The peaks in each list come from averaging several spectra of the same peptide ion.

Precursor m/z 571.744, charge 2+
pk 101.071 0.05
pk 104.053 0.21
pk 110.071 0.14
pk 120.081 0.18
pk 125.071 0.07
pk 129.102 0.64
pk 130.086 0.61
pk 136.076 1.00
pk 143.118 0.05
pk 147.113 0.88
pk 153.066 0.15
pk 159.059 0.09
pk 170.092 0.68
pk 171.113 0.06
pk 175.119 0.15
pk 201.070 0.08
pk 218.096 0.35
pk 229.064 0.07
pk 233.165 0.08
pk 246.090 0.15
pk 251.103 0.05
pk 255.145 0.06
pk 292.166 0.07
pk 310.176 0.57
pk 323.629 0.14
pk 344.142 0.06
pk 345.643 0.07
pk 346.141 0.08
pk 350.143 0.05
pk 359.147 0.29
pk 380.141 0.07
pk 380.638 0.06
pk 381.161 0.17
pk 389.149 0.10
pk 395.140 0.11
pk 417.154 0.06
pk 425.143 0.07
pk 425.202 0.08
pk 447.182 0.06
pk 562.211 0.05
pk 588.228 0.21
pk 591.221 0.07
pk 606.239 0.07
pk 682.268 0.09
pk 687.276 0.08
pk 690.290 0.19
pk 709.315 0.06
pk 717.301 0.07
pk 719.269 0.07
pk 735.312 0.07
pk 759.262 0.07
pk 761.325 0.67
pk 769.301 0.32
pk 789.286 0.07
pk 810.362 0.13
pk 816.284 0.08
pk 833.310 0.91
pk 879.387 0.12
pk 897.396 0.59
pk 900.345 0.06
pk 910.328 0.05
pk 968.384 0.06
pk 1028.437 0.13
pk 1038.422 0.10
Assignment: NMSTYVDYK with a sodium ion in place of a proton (+21.982 Da); the site is not settled
Match confidence: 99%
Fragment annotation:
pk 101.071 0.05 <?>
pk 104.053 0.21 <imm M>
pk 110.071 0.14 <?>
pk 120.081 0.18 <?>
pk 125.071 0.07 <?>
pk 129.102 0.64 <y1-H2O>
pk 130.086 0.61 <y1-NH3>
pk 136.076 1.00 <imm Y>
pk 143.118 0.05 <?>
pk 147.113 0.88 <y1>
pk 153.066 0.15 <?>
pk 159.059 0.09 <?>
pk 170.092 0.68 <?>
pk 171.113 0.06 <?>
pk 175.119 0.15 <?>
pk 201.070 0.08 <?>
pk 218.096 0.35 <a2>
pk 229.064 0.07 <b2-NH3>
pk 233.165 0.08 <?>
pk 246.090 0.15 <b2>
pk 251.103 0.05 <?>
pk 255.145 0.06 <?>
pk 292.166 0.07 <y2-H2O>
pk 310.176 0.57 <y2>
pk 323.629 0.14 <?>
pk 344.142 0.06 <?>
pk 345.643 0.07 <?>
pk 346.141 0.08 <?>
pk 350.143 0.05 <?>
pk 359.147 0.29 <?>
pk 380.141 0.07 <?>
pk 380.638 0.06 <?>
pk 381.161 0.17 <?>
pk 389.149 0.10 <?>
pk 395.140 0.11 <?>
pk 417.154 0.06 <?>
pk 425.143 0.07 <?>
pk 425.202 0.08 <?>
pk 447.182 0.06 <y3>
pk 562.211 0.05 <?>
pk 588.228 0.21 <?>
pk 591.221 0.07 <?>
pk 606.239 0.07 <?>
pk 682.268 0.09 <?>
pk 687.276 0.08 <?>
pk 690.290 0.19 <?>
pk 709.315 0.06 <y5>
pk 717.301 0.07 <?>
pk 719.269 0.07 <?>
pk 735.312 0.07 <?>
pk 759.262 0.07 <?>
pk 761.325 0.67 <?>
pk 769.301 0.32 <?>
pk 789.286 0.07 <?>
pk 810.362 0.13 <y6>
pk 816.284 0.08 <b7-NH3>
pk 833.310 0.91 <b7>
pk 879.387 0.12 <y7-H2O>
pk 897.396 0.59 <y7>
pk 900.345 0.06 <?>
pk 910.328 0.05 <?>
pk 968.384 0.06 <?>
pk 1028.437 0.13 <y8>
pk 1038.422 0.10 <?>

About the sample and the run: Species of origin: Escherichia coli. Fragmentation mode: HCD.